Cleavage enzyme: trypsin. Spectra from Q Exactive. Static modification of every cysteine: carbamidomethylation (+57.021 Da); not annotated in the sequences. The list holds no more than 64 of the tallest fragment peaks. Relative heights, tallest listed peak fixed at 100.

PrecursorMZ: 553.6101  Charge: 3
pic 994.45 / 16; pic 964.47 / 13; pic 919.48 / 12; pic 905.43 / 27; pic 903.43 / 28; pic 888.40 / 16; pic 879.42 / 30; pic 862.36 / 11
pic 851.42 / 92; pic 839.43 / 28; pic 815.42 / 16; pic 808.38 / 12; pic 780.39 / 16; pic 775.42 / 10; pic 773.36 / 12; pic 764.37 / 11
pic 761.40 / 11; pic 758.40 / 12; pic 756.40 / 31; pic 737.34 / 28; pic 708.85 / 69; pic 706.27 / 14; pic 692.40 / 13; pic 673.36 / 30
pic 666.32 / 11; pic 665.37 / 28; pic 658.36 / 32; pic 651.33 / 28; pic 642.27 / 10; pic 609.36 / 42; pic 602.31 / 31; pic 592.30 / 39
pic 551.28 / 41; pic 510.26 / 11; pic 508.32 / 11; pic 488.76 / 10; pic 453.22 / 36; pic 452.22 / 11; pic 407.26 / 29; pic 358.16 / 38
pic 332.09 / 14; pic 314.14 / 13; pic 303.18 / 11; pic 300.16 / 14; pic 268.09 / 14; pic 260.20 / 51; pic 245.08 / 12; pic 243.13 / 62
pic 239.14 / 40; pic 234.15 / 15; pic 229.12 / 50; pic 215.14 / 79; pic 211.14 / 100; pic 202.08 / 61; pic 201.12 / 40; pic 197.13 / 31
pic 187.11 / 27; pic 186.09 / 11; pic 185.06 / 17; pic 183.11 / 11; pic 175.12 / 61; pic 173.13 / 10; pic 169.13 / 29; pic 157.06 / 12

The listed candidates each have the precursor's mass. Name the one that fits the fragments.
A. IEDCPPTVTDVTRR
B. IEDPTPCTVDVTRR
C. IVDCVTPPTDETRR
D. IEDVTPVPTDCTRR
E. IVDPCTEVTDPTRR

Choice D (IEDVTPVPTDCTRR).

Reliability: 99%
Peak labels:
m/z 175.12: y1
m/z 215.14: a2
m/z 243.13: b2
m/z 314.14: int. PTD
m/z 358.16: b3
m/z 453.22: y7²⁺
m/z 510.26: int. PVPTD
m/z 551.28: y9²⁺
m/z 592.30: y4
m/z 651.33: y11²⁺
m/z 708.85: y12²⁺
m/z 764.37: y13-H2O²⁺
m/z 808.38: y6
m/z 888.40: y7-NH3
m/z 905.43: y7